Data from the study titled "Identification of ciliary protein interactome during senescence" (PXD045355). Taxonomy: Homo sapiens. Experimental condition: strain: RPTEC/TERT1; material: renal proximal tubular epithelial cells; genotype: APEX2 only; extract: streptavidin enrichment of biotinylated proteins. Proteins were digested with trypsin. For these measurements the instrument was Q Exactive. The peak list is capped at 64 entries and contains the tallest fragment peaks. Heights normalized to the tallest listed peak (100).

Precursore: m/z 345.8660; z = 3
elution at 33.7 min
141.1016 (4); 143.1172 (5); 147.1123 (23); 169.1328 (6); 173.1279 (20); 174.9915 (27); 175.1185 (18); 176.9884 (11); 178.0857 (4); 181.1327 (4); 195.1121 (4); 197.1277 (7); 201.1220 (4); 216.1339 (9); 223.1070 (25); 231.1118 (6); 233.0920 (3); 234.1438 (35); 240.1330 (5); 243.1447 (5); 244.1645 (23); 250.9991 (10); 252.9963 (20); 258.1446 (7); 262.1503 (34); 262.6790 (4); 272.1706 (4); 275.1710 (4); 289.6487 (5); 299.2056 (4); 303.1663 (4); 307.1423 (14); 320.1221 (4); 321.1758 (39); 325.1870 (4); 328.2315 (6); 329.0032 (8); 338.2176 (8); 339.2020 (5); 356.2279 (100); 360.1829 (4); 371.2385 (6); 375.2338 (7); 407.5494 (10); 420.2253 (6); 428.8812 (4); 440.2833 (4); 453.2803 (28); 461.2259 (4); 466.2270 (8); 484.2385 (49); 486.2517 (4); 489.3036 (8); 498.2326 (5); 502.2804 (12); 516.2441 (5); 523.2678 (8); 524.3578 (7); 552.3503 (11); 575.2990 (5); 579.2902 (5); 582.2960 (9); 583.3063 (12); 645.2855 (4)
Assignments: 147.11: y1 +K | 234.14: y2 +S | 321.18: y3 +S | 484.24: y4 +Y | 583.31: y5 +V | 299.21: b3 +KGI | 356.23: b4 +G | 453.28: b5 +P | 552.35: b6 +V | 216.13: y2-H2O | 303.17: y3-H2O | 466.23: y4-H2O | 141.10: b3-H2O++ | 338.22: b4-H2O | 339.20: b4-NH3 | 328.23: a4 | 169.13: internal PV-CO | 197.13: internal PV | 325.19: internal GIGP
First choice: KGIGPVYSSK
Est. probability: 0.99
PTMs: none
Molecular formula: C47H78N12O14
Theoretical neutral mass: 1034.5760 Da
Error: +0.1 ppm
From protein: Adenylosuccinate synthetase isozyme 2 (ADSS2, P30520)
Protein's organism: Homo sapiens
Precursor neutral mass: 1034.576 Da
Stretches of unproven order: K1-I3